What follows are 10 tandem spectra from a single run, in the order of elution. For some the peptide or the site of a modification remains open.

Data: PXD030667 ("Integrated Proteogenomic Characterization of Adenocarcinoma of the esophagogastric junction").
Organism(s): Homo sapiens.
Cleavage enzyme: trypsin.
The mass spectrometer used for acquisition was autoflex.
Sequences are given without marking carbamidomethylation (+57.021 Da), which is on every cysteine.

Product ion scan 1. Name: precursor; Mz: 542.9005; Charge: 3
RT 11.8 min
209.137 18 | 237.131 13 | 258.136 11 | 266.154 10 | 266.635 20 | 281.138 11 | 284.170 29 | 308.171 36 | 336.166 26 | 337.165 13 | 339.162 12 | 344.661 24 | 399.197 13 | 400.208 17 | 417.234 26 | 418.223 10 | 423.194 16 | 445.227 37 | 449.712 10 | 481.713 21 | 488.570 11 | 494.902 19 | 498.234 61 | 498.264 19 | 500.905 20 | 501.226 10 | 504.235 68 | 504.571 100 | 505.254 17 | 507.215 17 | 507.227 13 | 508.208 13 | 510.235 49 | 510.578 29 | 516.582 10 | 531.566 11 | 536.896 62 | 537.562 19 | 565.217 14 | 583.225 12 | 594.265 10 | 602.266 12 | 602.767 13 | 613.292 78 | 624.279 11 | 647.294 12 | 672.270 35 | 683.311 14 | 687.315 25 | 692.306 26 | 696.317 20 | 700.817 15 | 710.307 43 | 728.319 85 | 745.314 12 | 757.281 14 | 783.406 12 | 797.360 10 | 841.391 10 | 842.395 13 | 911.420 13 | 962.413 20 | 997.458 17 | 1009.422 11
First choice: HVAHSSS[Phospho]LDDVDHK (prob. 50%); else HVAHSS[Phospho]SLDDVDHK (prob. 40%); else HVAHS[Phospho]SSLDDVDHK (prob. 5%)
The peaks do not settle the modification site.
Protein match: Stromal interaction molecule 1 (STIM1, Q13586)
Taxon: Homo sapiens
Measured neutral mass: 1625.680 Da
Fragment annotation, assuming the first: 209.137 [a2]; 237.131 [b2]; 266.635 [b5²⁺]; 284.170 [y2]; 308.171 [b3]; 344.661 [b7-H3PO4²⁺]; 399.197 [y3]; 417.234 [a4]; 445.227 [b4]; 498.264 [y4]; 510.235 [prec-H3PO4³⁺]; 536.896 [prec-H2O³⁺]; 565.217 [b10²⁺]; 583.225 [y10-NH3²⁺]; 613.292 [y5]; 672.270 [b12²⁺]; 710.307 [y6-H2O]; 728.319 [y6]; 745.314 [y13²⁺]; 841.391 [y7]; 997.458 [y9-H3PO4]

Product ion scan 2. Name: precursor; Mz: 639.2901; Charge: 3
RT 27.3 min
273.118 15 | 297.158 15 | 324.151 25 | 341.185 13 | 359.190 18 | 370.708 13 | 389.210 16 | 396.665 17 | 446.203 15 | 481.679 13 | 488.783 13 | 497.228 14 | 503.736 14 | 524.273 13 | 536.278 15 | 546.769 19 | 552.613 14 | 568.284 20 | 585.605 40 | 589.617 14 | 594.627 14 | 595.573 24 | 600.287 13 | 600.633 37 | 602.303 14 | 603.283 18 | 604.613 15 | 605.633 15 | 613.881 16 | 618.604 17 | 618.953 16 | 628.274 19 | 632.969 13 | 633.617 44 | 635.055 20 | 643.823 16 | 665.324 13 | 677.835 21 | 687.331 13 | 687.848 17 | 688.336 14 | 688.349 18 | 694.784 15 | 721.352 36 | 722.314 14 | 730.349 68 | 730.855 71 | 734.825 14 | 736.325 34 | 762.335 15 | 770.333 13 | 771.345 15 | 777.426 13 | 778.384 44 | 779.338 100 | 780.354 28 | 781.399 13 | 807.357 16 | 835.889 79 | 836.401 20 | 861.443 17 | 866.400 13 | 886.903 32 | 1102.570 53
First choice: unassigned
Measured neutral mass: 1914.848 Da

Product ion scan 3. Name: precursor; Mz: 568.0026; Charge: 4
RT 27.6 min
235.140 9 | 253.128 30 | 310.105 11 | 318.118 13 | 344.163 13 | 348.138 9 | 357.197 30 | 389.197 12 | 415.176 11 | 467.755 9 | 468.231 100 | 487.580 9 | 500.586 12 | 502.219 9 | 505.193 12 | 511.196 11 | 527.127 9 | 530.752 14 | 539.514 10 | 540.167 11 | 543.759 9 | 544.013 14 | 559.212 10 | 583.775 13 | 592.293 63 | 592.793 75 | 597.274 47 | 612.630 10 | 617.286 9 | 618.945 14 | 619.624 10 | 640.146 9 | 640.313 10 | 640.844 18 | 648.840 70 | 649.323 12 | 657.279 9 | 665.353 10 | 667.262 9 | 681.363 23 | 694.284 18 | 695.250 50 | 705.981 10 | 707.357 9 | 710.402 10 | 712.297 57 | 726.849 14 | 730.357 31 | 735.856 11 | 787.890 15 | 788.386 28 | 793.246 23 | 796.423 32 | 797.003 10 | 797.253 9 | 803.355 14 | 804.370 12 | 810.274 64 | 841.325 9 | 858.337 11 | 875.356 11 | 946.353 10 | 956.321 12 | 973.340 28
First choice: RNS[Phospho]QEDYLSYHSNTLKPH (prob. 90%)
Protein match: Ras association domain-containing protein 6 (RASSF6, Q6ZTQ3)
Taxon: Homo sapiens
Measured neutral mass: 2267.981 Da
Order not shown by the fragments: R1-E5, S9-H11, S12-K16, P17-H18
Fragment annotation: 253.128 [y2]; 468.231 [b4-H3PO4]; 583.775 [y10-NH3²⁺]; 592.293 [y10²⁺]; 592.793 [y10²⁺ 13C]; 597.274 [b5-H3PO4]; 640.313 [y11-NH3²⁺]; 648.840 [y11²⁺]; 695.250 [b5]; 712.297 [b6-H3PO4]; 730.357 [y12²⁺]; 787.890 [y13²⁺]; 793.246 [b6-NH3]; 796.423 [y7]; 810.274 [b6]; 875.356 [b7-H3PO4]; 956.321 [b7-NH3]; 973.340 [b7]

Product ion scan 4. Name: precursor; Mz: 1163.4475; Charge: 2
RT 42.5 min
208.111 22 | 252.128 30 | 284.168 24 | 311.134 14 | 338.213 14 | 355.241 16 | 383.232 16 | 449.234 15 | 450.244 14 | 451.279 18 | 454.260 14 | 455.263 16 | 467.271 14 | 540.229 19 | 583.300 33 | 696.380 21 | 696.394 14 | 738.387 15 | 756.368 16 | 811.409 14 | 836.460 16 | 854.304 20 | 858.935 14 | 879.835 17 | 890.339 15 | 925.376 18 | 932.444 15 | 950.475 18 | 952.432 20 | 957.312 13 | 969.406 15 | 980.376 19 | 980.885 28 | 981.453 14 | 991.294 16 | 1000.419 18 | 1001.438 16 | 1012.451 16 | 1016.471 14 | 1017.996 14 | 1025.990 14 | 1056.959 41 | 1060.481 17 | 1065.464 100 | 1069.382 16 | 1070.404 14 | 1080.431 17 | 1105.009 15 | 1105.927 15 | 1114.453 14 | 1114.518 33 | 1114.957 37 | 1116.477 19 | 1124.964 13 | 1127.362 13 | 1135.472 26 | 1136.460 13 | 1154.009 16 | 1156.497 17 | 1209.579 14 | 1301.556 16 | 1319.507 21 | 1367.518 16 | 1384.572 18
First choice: APTLAELDS[Phospho]S[Phospho]ES[Phospho]EEETLHK (prob. 25%); else APTLAELDS[Phospho]SES[Phospho]EEET[Phospho]LHK (prob. 15%); else APTLAELDSS[Phospho]ES[Phospho]EEET[Phospho]LHK (prob. 15%); else APTLAELDS[Phospho]S[Phospho]ESEEET[Phospho]LHK (prob. 10%)
The peaks do not settle the modification site.
Measured neutral mass: 2324.880 Da
Fragment annotation, assuming the first: 252.128 [b3-H2O]; 284.168 [y2]; 454.260 [b5]; 583.300 [b6]; 696.380 [b7]; 811.409 [b8]; 1114.453 [prec-H3PO4²⁺]

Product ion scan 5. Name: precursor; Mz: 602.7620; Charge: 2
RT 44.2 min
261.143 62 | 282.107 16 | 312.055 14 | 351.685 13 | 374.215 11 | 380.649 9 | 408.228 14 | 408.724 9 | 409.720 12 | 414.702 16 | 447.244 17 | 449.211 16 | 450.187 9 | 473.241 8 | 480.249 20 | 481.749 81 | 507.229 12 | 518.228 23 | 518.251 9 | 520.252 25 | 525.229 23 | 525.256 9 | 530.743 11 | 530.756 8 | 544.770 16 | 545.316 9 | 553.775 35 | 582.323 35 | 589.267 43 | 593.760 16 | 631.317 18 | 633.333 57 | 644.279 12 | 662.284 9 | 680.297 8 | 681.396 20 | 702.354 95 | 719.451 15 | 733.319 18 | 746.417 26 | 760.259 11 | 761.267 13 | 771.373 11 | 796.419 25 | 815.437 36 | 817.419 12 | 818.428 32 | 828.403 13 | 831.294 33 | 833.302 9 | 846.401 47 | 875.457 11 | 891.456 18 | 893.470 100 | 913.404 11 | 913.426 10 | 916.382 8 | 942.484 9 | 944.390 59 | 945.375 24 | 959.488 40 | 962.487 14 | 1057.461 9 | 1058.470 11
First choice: GSS[Phospho]PDVHALLE (prob. 99%)
Protein match: Caveolae-associated protein 1 (CAVIN1, Q6NZI2)
Taxon: Homo sapiens
Measured neutral mass: 1203.509 Da
Order not shown by the fragments: G1-S2
Fragment annotation: 261.143 [y2]; 312.055 [b3]; 447.244 [y8²⁺]; 449.211 [int(PDVH)]; 480.249 [b10-H3PO4²⁺]; 481.749 [y9-H3PO4²⁺]; 520.252 [int(PDVHA)]; 525.229 [b6-H3PO4]; 525.256 [y10-H3PO4²⁺]; 530.743 [y9²⁺]; 553.775 [prec-H3PO4²⁺]; 582.323 [y5]; 593.760 [prec-H2O²⁺]; 633.333 [int(PDVHAL)]; 662.284 [b7-H3PO4]; 681.396 [y6]; 733.319 [b8-H3PO4]; 760.259 [b7]; 796.419 [y7]; 831.294 [b8]; 846.401 [b9-H3PO4]; 875.457 [y8-H2O]; 893.470 [y8]; 944.390 [b9]; 959.488 [b10-H3PO4]; 962.487 [y9-H3PO4]; 1057.461 [b10]; 1058.470 [b10 13C]

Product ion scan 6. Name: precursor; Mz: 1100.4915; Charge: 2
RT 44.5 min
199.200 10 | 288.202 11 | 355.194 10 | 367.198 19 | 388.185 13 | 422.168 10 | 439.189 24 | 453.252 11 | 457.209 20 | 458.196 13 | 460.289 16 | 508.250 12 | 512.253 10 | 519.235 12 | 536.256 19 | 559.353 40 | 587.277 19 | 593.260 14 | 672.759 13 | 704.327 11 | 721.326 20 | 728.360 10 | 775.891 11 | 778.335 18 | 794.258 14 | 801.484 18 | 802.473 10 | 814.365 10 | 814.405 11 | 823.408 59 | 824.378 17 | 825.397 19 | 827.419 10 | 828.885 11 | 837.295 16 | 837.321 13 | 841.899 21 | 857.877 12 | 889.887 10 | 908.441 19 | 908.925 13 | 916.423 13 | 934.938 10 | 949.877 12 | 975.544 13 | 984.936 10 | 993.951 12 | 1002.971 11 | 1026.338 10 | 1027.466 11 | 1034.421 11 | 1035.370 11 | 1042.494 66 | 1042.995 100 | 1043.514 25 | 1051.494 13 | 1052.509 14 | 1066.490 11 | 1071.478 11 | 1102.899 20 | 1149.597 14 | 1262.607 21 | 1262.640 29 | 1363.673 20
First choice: SQATS[Phospho]PGQTN[Deamidated]GDSSLEVLATR (prob. 75%)
Measured neutral mass: 2198.968 Da
Fragment annotation: 388.185 [b4]; 457.209 [b5-H3PO4]; 460.289 [y4]; 559.353 [y5]; 801.484 [y7]; 814.405 [y16-H2O²⁺]; 823.408 [y16²⁺]; 837.321 [b8]; 908.441 [y18-H3PO4²⁺]; 975.544 [y9]; 1035.370 [b10-H2O]; 1051.494 [prec-H3PO4²⁺]; 1262.607 [y12]; 1363.673 [y13]

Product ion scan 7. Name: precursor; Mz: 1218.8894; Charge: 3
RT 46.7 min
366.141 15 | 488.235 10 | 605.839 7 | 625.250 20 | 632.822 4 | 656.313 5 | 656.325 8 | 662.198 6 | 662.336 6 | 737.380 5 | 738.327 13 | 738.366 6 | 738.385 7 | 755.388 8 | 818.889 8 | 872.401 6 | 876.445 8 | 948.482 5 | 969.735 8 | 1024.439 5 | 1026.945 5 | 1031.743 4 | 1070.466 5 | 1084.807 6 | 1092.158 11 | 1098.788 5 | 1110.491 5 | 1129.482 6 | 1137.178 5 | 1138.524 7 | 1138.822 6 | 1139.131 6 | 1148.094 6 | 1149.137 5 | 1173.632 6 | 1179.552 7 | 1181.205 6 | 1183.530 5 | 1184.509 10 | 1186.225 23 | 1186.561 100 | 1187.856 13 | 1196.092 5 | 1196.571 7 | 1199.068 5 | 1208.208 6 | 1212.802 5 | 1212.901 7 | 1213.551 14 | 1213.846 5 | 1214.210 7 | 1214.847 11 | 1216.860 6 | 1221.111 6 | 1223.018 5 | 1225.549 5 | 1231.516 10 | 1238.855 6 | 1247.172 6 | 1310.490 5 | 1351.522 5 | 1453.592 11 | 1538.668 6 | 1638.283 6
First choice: PPGEEDLPGEEDLPGEEDLPEVKPKS[Phospho]EEEGSLK (prob. 55%); else PPGEEDLPGEEDLPGEEDLPEVKPKSEEEGS[Phospho]LK (prob. 5%)
The peaks do not settle the modification site.
Measured neutral mass: 3653.646 Da
Fragment annotation, assuming the first: 625.250 [b6]; 656.313 [y11²⁺]; 662.336 [y6]; 738.327 [b7]; 818.889 [y14²⁺]; 948.482 [y17-H3PO4²⁺]; 1183.530 [y10]; 1186.225 [prec-H3PO4³⁺]; 1186.561 [y21-H2O²⁺]; 1212.901 [prec-H2O³⁺]

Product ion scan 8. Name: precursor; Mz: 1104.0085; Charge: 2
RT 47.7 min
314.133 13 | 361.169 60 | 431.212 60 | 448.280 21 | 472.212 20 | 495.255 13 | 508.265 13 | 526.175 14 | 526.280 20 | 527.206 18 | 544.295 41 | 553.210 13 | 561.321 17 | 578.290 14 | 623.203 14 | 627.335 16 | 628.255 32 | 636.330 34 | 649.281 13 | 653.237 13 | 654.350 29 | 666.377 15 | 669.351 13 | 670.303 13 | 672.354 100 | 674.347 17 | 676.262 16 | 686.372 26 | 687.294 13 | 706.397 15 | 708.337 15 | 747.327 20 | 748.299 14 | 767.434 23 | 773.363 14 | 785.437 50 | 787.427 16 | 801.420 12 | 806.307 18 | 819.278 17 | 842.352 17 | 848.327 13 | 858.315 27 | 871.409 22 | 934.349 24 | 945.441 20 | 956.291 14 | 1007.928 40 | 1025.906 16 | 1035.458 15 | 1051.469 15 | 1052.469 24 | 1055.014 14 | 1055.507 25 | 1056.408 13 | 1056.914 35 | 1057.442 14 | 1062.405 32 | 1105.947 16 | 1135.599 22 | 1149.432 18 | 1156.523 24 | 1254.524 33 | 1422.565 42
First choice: VTTEIQLPSQS[Phospho]PVEEQSPAS (prob. 75%); else VTTEIQLPS[Phospho]QSPVEEQSPAS (prob. 5%)
The peaks do not settle the modification site.
Measured neutral mass: 2206.002 Da
Fragment annotation, assuming the first: 361.169 [y4]; 431.212 [b4]; 526.280 [b5-H2O]; 544.295 [b5]; 654.350 [b6-H2O]; 670.303 [int(PVEEQS)]; 672.354 [b6]; 676.262 [int(PSQS[Phospho]PV)]; 767.434 [b7-H2O]; 785.437 [b7]; 1055.014 [prec-H3PO4²⁺]; 1055.507 [prec-H3PO4²⁺ 13C]; 1422.565 [y13]

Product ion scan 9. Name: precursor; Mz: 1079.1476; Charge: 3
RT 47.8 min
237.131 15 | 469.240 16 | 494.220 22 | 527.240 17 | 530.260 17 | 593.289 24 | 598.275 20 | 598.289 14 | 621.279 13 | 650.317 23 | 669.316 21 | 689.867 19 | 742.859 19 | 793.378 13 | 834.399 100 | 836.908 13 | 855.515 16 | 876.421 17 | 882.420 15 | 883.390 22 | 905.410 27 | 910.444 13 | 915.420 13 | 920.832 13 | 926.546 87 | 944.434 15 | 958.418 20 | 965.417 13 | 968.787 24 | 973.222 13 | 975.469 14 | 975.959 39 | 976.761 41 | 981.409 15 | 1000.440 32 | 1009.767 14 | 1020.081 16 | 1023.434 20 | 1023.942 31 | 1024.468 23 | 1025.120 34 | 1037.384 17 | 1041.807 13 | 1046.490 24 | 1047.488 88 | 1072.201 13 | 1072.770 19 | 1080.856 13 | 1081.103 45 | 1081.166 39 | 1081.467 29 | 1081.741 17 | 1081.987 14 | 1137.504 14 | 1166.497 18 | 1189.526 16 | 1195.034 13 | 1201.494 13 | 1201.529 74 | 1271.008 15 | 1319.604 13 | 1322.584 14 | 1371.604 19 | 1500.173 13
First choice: KLPPPPPQAPPEEENES[Phospho]EPEEPSGVEGAAF (prob. 90%)
Protein match: Lysine-specific histone demethylase 1A (KDM1A, O60341)
Taxon: Homo sapiens
Measured neutral mass: 3234.421 Da
Order not shown by the fragments: K1-Q8, P10-E13, E14-E18, P19-E21, P22-S23, E26-A28, A29-F30
Fragment annotation: 494.220 [y5]; 593.289 [y6]; 650.317 [y7]; 689.867 [b13²⁺]; 834.399 [y9]; 855.515 [b8]; 910.444 [b17-H3PO4²⁺]; 926.546 [b9]; 1023.942 [b18²⁺]; 1046.490 [prec-H3PO4³⁺]; 1189.526 [y12]; 1201.529 [b21²⁺]; 1371.604 [b25²⁺]; 1500.173 [b28²⁺]

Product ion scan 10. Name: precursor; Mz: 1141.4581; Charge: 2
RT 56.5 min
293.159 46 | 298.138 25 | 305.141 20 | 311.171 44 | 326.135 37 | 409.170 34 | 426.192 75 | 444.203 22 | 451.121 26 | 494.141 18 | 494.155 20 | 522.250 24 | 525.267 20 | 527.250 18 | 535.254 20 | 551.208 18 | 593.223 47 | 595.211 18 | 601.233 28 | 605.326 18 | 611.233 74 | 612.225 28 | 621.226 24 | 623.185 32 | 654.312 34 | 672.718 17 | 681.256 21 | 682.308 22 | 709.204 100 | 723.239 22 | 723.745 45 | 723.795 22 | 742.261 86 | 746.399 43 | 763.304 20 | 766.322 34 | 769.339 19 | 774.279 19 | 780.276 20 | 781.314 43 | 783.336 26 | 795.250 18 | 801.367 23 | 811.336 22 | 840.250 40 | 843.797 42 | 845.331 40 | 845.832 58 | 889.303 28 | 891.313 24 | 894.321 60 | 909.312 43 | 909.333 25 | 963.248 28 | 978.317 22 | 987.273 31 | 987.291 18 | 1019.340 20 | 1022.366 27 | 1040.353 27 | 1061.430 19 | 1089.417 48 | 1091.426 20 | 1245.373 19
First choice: SLPGES[Phospho]EEMM[Oxidation]EEVDQVTLY (prob. 35%); else S[Phospho]LPGESEEMM[Oxidation]EEVDQVTLY (prob. 20%)
The peaks do not settle the modification site.
Measured neutral mass: 2280.902 Da
Fragment annotation, assuming the first: 605.326 [y5-H2O]; 682.308 [b7-H3PO4]; 780.276 [b7]; 811.336 [b8-H3PO4]; 891.313 [b8-H2O]; 909.333 [b8]; 1022.366 [b9-H2O]; 1040.353 [b9]; 1089.417 [b10-H3PO4]